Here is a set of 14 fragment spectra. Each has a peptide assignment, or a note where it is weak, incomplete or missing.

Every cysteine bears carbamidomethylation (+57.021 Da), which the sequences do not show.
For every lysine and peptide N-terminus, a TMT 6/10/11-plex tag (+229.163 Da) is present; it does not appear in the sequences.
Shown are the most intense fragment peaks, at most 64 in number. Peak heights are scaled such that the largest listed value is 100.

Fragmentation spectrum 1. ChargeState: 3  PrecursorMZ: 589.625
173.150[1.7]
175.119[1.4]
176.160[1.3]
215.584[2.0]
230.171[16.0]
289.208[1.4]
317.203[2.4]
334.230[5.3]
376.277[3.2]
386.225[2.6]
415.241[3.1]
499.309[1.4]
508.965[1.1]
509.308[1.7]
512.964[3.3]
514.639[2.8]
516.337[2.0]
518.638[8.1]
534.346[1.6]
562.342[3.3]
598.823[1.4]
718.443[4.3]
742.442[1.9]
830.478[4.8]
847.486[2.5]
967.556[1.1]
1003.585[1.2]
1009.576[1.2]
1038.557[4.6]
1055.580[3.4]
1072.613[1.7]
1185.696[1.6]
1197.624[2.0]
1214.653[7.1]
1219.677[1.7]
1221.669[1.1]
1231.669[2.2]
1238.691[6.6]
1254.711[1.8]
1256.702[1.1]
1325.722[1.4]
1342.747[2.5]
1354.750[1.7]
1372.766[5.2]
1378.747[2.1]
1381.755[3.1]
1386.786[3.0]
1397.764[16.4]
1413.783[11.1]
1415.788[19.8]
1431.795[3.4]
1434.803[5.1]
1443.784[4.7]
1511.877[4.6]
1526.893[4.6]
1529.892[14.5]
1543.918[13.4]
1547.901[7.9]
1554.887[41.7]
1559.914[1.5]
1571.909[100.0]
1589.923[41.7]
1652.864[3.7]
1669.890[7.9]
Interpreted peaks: [(376.28, "y1"), (562.34, "y3"), (718.44, "y4"), (847.49, "y5"), (1003.59, "y6"), (317.20, "b1"), (415.24, "y5-H2O++"), (1072.61, "y7-H3PO4"), (1185.70, "y8-H3PO4"), (386.23, "b2-H3PO4"), (499.31, "b3-H3PO4"), (289.21, "a1"), (230.17, "cleaved tag")]
ID: SS(ph)LS(ph)RERGEK (80%); or S(ph)SLS(ph)RERGEK (5%)
The site of the modification is ambiguous.
Neutral mass: 1765.853 Da

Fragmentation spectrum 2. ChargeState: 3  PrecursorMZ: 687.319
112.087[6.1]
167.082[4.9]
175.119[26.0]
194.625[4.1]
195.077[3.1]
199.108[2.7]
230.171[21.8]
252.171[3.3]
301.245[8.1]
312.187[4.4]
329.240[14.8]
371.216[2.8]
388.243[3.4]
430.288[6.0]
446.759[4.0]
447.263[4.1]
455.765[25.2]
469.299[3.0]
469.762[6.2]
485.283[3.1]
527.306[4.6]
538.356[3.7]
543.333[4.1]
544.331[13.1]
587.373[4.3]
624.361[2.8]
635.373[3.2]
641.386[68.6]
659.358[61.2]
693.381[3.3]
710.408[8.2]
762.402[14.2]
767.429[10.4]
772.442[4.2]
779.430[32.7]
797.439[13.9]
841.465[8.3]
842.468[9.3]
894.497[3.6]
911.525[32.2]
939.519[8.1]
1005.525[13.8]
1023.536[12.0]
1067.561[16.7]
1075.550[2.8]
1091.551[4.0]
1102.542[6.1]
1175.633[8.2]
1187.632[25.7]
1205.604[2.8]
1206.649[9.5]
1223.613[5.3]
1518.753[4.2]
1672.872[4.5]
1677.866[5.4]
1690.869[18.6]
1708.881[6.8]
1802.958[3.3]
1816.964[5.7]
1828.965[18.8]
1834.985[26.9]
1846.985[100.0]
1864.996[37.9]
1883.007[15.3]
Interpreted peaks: [(175.12, "y1"), (388.24, "y3"), (194.63, "y3++"), (641.39, "y6"), (329.24, "b1"), (430.29, "b2"), (544.33, "b3"), (659.36, "b4"), (772.44, "b5"), (371.22, "y3-NH3"), (469.30, "y4-H2O"), (624.36, "y6-NH3"), (710.41, "y7-H3PO4"), (797.44, "y8-H3PO4"), (1023.54, "y10-H3PO4"), (527.31, "b3-NH3"), (841.47, "b6-H3PO4"), (1067.56, "b8-H3PO4"), (301.25, "a1"), (112.09, "imm(R-NH3)"), (230.17, "cleaved tag")]
ID: VTNDIS(ph)PESS(ph)PGVGRR (98%)
Modified residues: phosphorylation on S6 and phosphorylation on S10 | Explained intensity: 37% | Neutral mass: 2058.935 Da

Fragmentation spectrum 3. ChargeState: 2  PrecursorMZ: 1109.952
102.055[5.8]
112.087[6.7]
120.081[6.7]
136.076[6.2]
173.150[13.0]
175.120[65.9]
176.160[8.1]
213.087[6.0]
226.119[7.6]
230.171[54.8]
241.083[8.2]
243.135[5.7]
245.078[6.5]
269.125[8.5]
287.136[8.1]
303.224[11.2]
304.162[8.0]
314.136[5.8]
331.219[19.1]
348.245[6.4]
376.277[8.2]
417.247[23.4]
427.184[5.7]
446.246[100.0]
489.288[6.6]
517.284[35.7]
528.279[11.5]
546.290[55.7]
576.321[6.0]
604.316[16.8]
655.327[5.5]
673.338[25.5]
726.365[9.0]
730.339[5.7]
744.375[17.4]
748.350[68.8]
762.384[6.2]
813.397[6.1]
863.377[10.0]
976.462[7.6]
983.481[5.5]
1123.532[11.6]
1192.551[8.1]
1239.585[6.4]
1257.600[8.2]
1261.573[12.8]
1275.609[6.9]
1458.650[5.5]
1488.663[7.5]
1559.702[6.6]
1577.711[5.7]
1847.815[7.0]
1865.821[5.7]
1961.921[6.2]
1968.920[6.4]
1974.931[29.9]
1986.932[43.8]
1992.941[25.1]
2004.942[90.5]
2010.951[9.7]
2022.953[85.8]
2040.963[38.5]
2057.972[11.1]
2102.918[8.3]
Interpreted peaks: [(175.12, "y1"), (304.16, "y2"), (417.25, "y3"), (546.29, "y4"), (748.35, "y6"), (863.38, "y7"), (976.46, "y8"), (1123.53, "y9"), (331.22, "b1"), (446.25, "b2"), (517.28, "b3"), (604.32, "b4"), (762.38, "b6"), (287.14, "y2-NH3"), (528.28, "y4-H2O"), (730.34, "y6-H2O"), (1192.55, "y10-H3PO4"), (673.34, "b5-H2O"), (744.38, "b6-H2O"), (303.22, "a1"), (489.29, "a3"), (576.32, "a4"), (243.14, "EL internal"), (245.08, "DE internal"), (102.06, "imm(E)"), (112.09, "imm(R-NH3)"), (120.08, "imm(F)"), (230.17, "cleaved tag")]
ID: TDASSAS(ph)S(ph)FLDSDELER (85%); or TDASS(ph)ASS(ph)FLDSDELER (10%)
The site of the modification is ambiguous.
Modified residues: phosphorylation on S7 and phosphorylation on S8 | Explained intensity: 53% | Neutral mass: 2217.889 Da

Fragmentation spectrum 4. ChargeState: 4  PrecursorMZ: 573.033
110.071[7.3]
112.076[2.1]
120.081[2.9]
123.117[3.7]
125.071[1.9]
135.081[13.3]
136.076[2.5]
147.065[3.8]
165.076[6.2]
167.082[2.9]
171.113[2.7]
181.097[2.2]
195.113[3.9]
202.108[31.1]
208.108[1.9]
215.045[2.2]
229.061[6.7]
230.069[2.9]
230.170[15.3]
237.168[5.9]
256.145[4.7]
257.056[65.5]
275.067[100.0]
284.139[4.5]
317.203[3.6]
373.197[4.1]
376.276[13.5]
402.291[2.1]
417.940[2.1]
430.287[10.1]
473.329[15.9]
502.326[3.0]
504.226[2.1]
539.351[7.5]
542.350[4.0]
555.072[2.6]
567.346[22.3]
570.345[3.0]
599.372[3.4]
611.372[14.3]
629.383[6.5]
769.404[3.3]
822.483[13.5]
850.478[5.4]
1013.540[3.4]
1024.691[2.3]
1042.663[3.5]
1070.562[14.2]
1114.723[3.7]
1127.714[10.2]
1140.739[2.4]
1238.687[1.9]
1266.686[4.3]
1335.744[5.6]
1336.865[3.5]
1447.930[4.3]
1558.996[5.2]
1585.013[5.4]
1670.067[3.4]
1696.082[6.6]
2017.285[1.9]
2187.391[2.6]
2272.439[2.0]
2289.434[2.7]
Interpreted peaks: [(376.28, "y1"), (473.33, "y2"), (237.17, "y2++"), (317.20, "b1"), (430.29, "b2"), (567.35, "b3"), (850.48, "b5"), (1013.54, "b6"), (1070.56, "b7"), (542.35, "y3-H3PO4"), (629.38, "y4-H3PO4"), (1266.69, "b9-H3PO4"), (402.29, "a2"), (539.35, "a3"), (822.48, "a5"), (504.23, "PWYG internal"), (110.07, "imm(H)"), (136.08, "imm(Y)"), (230.17, "cleaved tag")]
ID: SLHPWYGIT(ph)PTSS(ph)PK (75%); or SLHPWYGIT(ph)PTS(ph)SPK (10%); or SLHPWYGITPT(ph)SS(ph)PK (10%)
The site of the modification is ambiguous.
Neutral mass: 2288.103 Da

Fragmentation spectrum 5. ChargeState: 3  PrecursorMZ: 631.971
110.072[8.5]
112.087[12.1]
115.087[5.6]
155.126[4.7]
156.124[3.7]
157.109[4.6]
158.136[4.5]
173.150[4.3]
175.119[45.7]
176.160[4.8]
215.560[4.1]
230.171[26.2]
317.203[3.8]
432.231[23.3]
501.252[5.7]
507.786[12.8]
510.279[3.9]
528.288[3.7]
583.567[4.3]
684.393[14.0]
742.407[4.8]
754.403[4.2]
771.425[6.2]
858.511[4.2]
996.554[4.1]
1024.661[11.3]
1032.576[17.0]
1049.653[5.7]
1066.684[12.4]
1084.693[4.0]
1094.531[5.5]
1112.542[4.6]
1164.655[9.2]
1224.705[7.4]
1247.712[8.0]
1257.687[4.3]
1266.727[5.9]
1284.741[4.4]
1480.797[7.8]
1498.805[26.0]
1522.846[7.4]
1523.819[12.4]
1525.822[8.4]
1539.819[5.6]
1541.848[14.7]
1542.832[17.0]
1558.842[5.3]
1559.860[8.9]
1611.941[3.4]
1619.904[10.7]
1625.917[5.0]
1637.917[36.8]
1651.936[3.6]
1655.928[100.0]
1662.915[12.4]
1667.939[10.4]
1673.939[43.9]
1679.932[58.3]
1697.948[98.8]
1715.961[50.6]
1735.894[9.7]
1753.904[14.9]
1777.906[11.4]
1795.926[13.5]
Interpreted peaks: [(175.12, "y1"), (684.39, "y6"), (771.43, "y7"), (317.20, "b1"), (432.23, "b2"), (157.11, "y1-H2O"), (754.40, "y7-NH3"), (501.25, "b3-H3PO4"), (858.51, "b4-H3PO4"), (1112.54, "b6-H3PO4"), (112.09, "imm(R-NH3)"), (230.17, "cleaved tag")]
ID: SDS(ph)KS(ph)SPQAGRR (85%)
Modified residues: phosphorylation on S3 and phosphorylation on S5 | Explained intensity: 17% | Neutral mass: 1892.891 Da

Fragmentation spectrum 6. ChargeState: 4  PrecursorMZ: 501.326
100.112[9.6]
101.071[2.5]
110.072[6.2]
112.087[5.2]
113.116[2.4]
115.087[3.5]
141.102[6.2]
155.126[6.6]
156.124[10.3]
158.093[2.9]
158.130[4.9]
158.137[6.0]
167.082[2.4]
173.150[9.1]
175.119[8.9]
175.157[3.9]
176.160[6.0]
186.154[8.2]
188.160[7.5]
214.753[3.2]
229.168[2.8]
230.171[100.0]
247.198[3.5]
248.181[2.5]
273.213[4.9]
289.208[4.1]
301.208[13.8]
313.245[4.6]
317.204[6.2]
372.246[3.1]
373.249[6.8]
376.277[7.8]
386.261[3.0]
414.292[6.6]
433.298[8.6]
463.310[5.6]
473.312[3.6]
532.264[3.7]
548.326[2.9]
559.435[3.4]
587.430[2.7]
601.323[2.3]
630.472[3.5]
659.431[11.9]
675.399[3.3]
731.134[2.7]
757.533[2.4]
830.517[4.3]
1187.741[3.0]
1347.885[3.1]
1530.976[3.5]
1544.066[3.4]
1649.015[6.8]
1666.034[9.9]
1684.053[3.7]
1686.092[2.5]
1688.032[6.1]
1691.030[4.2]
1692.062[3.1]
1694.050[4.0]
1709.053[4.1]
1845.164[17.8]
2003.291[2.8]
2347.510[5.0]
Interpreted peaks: [(376.28, "y1"), (463.31, "y2"), (659.43, "y4"), (1686.09, "y9"), (317.20, "b1"), (289.21, "a1"), (386.26, "a2"), (101.07, "imm(Q)"), (230.17, "cleaved tag")]
ID: SPSQKKPVSK (90%)
Modified residues: only the fixed ones | Explained intensity: 33% | Neutral mass: 2001.275 Da

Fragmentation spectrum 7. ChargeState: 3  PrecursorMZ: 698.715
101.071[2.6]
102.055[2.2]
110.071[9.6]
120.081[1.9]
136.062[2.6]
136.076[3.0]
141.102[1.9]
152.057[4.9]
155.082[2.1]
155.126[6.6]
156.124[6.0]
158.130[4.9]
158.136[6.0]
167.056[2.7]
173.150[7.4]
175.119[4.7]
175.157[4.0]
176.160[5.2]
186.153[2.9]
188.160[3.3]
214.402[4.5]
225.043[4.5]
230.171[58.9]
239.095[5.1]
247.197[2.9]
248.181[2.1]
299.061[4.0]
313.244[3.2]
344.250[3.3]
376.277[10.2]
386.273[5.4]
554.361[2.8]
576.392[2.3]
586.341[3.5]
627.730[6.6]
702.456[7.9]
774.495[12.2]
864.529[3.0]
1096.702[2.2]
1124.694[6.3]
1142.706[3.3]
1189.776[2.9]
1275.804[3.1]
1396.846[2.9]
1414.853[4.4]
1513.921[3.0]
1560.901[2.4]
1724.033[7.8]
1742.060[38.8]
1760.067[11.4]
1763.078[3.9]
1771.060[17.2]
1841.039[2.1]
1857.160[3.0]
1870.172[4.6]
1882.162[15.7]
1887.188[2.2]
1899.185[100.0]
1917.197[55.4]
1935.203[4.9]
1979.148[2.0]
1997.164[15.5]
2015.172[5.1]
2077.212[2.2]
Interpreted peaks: [(376.28, "y1"), (576.39, "y3"), (774.50, "y5"), (1275.80, "y8"), (386.27, "b1"), (554.36, "b3-H3PO4"), (230.17, "cleaved tag")]
ID: RVS(ph)S(ph)SGKPTSLK (70%); or RVS(ph)SS(ph)GKPTSLK (10%); or RVSS(ph)S(ph)GKPTSLK (5%)
The site of the modification is ambiguous.
Neutral mass: 2093.123 Da

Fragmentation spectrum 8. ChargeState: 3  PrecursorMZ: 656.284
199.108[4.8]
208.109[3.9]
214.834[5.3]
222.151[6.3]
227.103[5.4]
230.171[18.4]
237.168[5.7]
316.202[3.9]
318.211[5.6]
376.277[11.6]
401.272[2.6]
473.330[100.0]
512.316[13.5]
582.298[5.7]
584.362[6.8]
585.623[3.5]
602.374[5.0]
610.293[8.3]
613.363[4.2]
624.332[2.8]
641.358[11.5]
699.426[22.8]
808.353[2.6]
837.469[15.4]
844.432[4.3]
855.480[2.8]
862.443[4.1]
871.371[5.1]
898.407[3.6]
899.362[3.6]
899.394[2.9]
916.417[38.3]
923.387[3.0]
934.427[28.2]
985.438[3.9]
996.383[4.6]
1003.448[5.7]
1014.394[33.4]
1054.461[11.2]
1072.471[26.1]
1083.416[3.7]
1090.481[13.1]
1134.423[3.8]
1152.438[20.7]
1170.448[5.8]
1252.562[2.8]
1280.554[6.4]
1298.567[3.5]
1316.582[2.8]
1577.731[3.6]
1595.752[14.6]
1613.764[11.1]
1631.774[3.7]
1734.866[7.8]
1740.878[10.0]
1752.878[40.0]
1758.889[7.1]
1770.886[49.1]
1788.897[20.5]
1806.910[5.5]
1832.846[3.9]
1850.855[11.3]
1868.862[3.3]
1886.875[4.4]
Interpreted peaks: [(376.28, "y1"), (473.33, "y2"), (237.17, "y2++"), (602.37, "y3"), (699.43, "y4"), (222.15, "b2++"), (610.29, "b3"), (899.36, "b5"), (1014.39, "b6"), (584.36, "y3-H2O"), (855.48, "y6-H3PO4"), (512.32, "b3-H3PO4"), (641.36, "b4-H3PO4"), (916.42, "b6-H3PO4"), (996.38, "b6-H2O"), (1003.45, "b7-H3PO4"), (1083.42, "b7-H2O"), (1170.45, "b8-H3PO4"), (582.30, "a3"), (871.37, "a5"), (199.11, "PE-CO internal"), (227.10, "PE internal"), (230.17, "cleaved tag")]
ID: GRS(ph)ECDSS(ph)PEPK (95%)
Modified residues: phosphorylation on S3 and phosphorylation on S8 | Explained intensity: 46% | Neutral mass: 1965.830 Da

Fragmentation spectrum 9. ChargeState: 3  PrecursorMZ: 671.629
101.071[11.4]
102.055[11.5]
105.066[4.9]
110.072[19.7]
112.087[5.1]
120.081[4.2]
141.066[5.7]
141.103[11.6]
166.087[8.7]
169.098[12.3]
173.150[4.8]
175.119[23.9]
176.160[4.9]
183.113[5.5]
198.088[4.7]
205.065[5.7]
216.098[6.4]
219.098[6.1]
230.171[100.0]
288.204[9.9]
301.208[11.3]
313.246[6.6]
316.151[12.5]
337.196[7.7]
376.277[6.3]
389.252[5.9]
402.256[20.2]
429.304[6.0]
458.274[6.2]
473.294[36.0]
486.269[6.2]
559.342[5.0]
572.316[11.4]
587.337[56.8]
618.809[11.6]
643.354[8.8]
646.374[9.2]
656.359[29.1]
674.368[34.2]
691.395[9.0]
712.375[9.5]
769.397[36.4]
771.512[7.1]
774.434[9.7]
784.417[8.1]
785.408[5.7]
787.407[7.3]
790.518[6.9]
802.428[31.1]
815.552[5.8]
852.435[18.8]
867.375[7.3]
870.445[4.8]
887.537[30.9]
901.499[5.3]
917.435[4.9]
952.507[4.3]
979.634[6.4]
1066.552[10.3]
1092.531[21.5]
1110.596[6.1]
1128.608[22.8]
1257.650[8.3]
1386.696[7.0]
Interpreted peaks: [(175.12, "y1"), (288.20, "y2"), (389.25, "y3"), (301.21, "b1"), (402.26, "b2"), (473.29, "b3"), (587.34, "b4"), (674.37, "b5"), (802.43, "b6"), (901.50, "b7"), (458.27, "y4-H3PO4"), (572.32, "y5-H3PO4"), (643.35, "y6-H3PO4"), (867.38, "y8-H3PO4"), (656.36, "b5-H2O"), (784.42, "b6-H2O"), (785.41, "b6-NH3"), (559.34, "a4"), (646.37, "a5"), (774.43, "a6"), (101.07, "imm(Q)"), (112.09, "imm(R-NH3)"), (230.17, "cleaved tag")]
ID: ATANSQVM(ox)GS(ph)ANS(ph)TLR (95%)
Modified residues: oxidation on M8, phosphorylation on S10 and phosphorylation on S13 | Explained intensity: 53% | Neutral mass: 2011.865 Da

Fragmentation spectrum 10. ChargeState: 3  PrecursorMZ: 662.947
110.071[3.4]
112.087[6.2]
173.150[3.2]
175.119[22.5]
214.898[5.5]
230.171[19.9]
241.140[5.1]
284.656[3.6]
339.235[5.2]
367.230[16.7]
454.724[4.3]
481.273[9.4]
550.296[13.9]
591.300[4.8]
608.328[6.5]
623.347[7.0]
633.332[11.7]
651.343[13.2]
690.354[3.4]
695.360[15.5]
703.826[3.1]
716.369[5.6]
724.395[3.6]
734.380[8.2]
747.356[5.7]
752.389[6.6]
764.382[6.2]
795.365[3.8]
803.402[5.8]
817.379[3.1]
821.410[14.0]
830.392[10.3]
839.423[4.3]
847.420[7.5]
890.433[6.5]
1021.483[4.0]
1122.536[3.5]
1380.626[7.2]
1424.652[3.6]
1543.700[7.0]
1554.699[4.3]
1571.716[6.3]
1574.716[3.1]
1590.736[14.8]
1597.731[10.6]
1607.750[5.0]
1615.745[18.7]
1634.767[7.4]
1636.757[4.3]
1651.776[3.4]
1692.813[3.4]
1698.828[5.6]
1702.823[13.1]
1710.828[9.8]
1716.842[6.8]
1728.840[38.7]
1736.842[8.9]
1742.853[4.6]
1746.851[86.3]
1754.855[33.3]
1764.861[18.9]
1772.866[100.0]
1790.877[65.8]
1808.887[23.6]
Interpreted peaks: [(175.12, "y1"), (608.33, "y5"), (695.36, "y6"), (367.23, "b1"), (481.27, "b2"), (241.14, "b2++"), (284.66, "b3++"), (591.30, "y5-NH3"), (764.38, "y7-H3PO4"), (550.30, "b3-H2O"), (651.34, "b4-H2O"), (752.39, "b5-H2O"), (839.42, "b6-H3PO4"), (339.24, "a1"), (110.07, "imm(H)"), (112.09, "imm(R-NH3)"), (230.17, "cleaved tag")]
ID: HNSTTS(ph)STS(ph)SGGYRR (25%); or HNSTTSS(ph)TS(ph)SGGYRR (20%); or HNSTTSST(ph)S(ph)SGGYRR (15%); or HNSTT(ph)SSTS(ph)SGGYRR (10%)
The site of the modification is ambiguous.
Neutral mass: 1985.819 Da

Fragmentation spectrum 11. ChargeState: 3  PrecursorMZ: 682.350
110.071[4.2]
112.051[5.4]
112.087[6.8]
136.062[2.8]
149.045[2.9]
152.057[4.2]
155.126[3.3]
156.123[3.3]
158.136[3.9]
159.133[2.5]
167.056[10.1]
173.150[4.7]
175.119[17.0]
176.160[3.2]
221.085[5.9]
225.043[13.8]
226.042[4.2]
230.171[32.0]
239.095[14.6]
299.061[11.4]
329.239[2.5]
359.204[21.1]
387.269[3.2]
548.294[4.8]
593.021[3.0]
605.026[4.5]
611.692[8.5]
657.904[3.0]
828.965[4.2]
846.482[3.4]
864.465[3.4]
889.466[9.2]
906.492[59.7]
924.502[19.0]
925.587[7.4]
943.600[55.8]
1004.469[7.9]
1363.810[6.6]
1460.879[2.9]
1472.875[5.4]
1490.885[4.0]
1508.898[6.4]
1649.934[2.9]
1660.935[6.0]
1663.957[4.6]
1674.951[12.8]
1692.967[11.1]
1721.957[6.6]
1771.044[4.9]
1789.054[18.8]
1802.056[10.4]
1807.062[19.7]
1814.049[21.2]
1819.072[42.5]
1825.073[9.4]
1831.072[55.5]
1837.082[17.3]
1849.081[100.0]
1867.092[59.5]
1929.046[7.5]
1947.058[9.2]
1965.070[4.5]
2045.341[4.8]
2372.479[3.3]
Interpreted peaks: [(175.12, "y1"), (359.20, "y3"), (1004.47, "y8"), (329.24, "b1"), (387.27, "b3++"), (906.49, "y8-H3PO4"), (943.60, "b5-H3PO4"), (112.09, "imm(R-NH3)"), (230.17, "cleaved tag")]
ID: VKSST(ph)PPRQS(ph)PSR (70%); or VKSS(ph)TPPRQS(ph)PSR (15%)
The site of the modification is ambiguous.
Neutral mass: 2044.028 Da

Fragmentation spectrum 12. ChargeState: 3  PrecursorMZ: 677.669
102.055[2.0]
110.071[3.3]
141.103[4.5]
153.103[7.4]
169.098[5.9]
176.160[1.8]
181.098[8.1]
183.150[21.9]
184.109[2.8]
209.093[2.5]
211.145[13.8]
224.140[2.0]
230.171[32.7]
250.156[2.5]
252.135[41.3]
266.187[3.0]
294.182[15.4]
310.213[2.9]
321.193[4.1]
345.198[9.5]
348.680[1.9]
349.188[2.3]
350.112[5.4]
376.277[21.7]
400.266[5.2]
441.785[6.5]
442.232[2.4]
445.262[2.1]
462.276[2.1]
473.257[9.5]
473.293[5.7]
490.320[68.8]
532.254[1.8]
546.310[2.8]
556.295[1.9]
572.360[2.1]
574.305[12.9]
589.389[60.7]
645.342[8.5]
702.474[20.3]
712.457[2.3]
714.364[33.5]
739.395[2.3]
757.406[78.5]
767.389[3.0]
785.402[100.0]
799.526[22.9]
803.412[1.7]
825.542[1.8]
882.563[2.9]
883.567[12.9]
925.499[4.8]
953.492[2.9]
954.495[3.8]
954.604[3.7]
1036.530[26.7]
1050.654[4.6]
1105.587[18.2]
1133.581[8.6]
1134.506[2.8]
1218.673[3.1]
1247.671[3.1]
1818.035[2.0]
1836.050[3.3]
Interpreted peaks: [(376.28, "y1"), (490.32, "y2"), (589.39, "y3"), (702.47, "y4"), (799.53, "y5"), (400.27, "y5++"), (345.20, "b1"), (473.26, "b2"), (574.31, "b3"), (645.34, "b4"), (473.29, "y2-NH3"), (572.36, "y3-NH3"), (882.56, "y6-H3PO4"), (441.79, "y6-H3PO4++"), (1050.65, "y8-H3PO4"), (556.30, "b3-H2O"), (714.36, "b5-H3PO4"), (785.40, "b6-H3PO4"), (953.49, "b8-H3PO4"), (1134.51, "b9-H3PO4"), (445.26, "a2"), (546.31, "a3"), (141.10, "AP-CO internal"), (169.10, "AP internal"), (183.15, "PL-CO internal"), (211.15, "PL internal"), (310.21, "PLV internal"), (350.11, "PAT(ph) internal"), (230.17, "cleaved tag")]
ID: DQTAS(ph)APAT(ph)PLVNK (99%)
Modified residues: phosphorylation on S5 and phosphorylation on T9 | Explained intensity: 63% | Neutral mass: 2029.985 Da

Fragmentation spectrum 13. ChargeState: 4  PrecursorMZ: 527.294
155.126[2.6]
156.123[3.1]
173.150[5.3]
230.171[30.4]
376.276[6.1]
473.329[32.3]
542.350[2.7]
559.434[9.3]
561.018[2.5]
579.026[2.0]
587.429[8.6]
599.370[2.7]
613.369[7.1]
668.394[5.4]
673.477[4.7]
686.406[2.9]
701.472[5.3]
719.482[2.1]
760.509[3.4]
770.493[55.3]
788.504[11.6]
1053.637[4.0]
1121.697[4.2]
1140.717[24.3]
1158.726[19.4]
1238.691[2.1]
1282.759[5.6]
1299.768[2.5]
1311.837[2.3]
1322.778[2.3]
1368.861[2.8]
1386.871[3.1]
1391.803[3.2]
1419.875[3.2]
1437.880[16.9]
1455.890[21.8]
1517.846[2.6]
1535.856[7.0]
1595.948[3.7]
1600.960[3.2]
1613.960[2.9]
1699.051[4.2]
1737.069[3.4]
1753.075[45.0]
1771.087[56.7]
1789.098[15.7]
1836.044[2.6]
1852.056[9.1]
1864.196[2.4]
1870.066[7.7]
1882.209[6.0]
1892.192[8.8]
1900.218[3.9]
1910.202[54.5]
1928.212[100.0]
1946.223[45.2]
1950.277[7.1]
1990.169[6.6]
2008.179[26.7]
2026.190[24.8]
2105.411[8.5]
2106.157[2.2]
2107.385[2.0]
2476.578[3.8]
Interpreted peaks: [(376.28, "y1"), (473.33, "y2"), (1238.69, "y7"), (587.43, "b1"), (701.47, "b2"), (1322.78, "b5"), (542.35, "y3-H3PO4"), (599.37, "y4-H3PO4"), (686.41, "y5-H3PO4"), (1140.72, "y7-H3PO4"), (770.49, "b3-H3PO4"), (1311.84, "b6-H3PO4"), (1391.80, "b6-H2O"), (1368.86, "b7-H3PO4"), (1535.86, "b8-H3PO4"), (559.43, "a1"), (673.48, "a2"), (2106.16, "prec"), (230.17, "cleaved tag")]
ID: KNS(ph)PKSGS(ph)PK (95%)
Modified residues: phosphorylation on S3 and phosphorylation on S8 | Explained intensity: 26% | Neutral mass: 2105.147 Da

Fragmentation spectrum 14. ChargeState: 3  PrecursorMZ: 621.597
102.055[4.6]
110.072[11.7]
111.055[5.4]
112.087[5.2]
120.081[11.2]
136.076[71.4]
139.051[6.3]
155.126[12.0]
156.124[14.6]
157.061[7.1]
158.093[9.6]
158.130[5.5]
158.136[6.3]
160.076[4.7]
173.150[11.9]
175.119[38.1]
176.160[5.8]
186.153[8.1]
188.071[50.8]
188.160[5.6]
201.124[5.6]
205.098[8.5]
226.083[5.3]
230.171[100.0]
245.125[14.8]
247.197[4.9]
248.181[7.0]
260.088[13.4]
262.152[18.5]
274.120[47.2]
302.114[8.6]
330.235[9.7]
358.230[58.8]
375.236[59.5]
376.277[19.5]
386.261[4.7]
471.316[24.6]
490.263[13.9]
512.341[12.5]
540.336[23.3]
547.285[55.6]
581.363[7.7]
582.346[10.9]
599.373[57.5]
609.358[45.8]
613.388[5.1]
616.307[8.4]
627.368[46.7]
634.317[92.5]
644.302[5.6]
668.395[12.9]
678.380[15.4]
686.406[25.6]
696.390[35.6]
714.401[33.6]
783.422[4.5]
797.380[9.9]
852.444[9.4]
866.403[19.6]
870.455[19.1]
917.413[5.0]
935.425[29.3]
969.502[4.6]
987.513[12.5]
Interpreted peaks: [(175.12, "y1"), (262.15, "y2"), (375.24, "y3"), (490.26, "y4"), (547.29, "y5"), (634.32, "y6"), (797.38, "y7"), (358.23, "b1"), (471.32, "b2"), (158.09, "y1-NH3"), (245.13, "y2-NH3"), (616.31, "y6-H2O"), (866.40, "y8-H3PO4"), (540.34, "b3-H3PO4"), (627.37, "b4-H3PO4"), (714.40, "b5-H3PO4"), (330.24, "a1"), (201.12, "IS internal"), (260.09, "SGD internal"), (112.09, "imm(R-NH3)"), (136.08, "imm(Y)"), (230.17, "cleaved tag")]
ID: QLS(ph)SSSS(ph)YSGDISR (65%); or QLS(ph)SSS(ph)SYSGDISR (10%); or QLSS(ph)SSS(ph)YSGDISR (10%)
The site of the modification is ambiguous.
Neutral mass: 1861.769 Da

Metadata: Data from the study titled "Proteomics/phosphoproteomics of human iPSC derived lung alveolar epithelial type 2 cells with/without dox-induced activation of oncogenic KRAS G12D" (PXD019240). Biological source: Homo sapiens. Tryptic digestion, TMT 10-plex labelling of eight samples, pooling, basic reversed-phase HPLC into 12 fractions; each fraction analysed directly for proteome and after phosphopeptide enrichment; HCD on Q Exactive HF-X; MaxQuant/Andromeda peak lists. The enzyme used for digestion was trypsin. Spectra were acquired on Q Exactive HF-X. Fragment peaks have been charge-reduced to 1+ wherever their charge could be determined.